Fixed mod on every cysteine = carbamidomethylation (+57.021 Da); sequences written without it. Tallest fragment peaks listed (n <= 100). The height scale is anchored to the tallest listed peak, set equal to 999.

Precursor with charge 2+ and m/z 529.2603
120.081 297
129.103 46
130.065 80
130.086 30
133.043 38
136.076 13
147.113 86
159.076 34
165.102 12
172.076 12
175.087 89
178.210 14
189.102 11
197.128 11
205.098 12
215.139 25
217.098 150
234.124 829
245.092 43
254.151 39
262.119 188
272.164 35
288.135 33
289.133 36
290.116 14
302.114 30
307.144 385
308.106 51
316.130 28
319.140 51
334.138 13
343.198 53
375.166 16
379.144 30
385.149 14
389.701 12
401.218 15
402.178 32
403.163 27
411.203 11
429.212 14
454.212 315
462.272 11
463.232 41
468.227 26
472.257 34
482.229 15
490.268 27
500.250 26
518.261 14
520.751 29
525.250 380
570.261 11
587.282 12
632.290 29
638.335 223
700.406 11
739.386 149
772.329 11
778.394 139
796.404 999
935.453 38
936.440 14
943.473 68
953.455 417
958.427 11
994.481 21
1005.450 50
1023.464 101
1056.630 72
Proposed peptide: NFGTLAFCK 99%
Modifications: only the fixed ones | Monoisotopic mass: 1056.5063 Da | Precursor error: -0.2 ppm | Share of listed intensity explained: 75% | Bonds covered: 8 of 8 | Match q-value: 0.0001 | Measured neutral mass: 1056.506 Da
Assigned peaks:
  147.113 y1+
  307.144 y2+
  454.212 y3+
  525.250 y4+
  638.335 y5+
  739.386 y6+
  796.404 y7+
  943.473 y8+
  262.119 b2+
  319.140 b3+
  129.103 y1-H2O+
  130.086 y1-NH3+
  289.133 y2-H2O+
  290.116 y2-NH3+
  778.394 y7-H2O+
  389.701 y7-H2O++
  463.232 y8-H2O++
  245.092 b2-NH3+
  302.114 b3-NH3+
  402.178 b4-H2O+
  403.163 b4-NH3+
  587.282 b6-NH3+
  234.124 a2+
  520.751 parent-NH3++
  159.076 int. GT
  197.128 int. TL-H2O
  205.098 int. FG
  215.139 int. TL
  308.106 int. FC
  343.198 int. GTLA
  379.144 int. AFC
  120.081 imm(F)
  133.043 imm(C(cam))

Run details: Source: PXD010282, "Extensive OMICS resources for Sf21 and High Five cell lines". Species listed for the study: Spodoptera frugiperda and Trichoplusia ni. Experimental condition: strain: High Five; material: cells; extract: tryptic peptides, high pH reversed-phase prefractionated; method: MaxQuant Andromeda peak list, HCD FTMS. Digested with trypsin. The software merged each recognised isotope cluster into one peak at charge 1.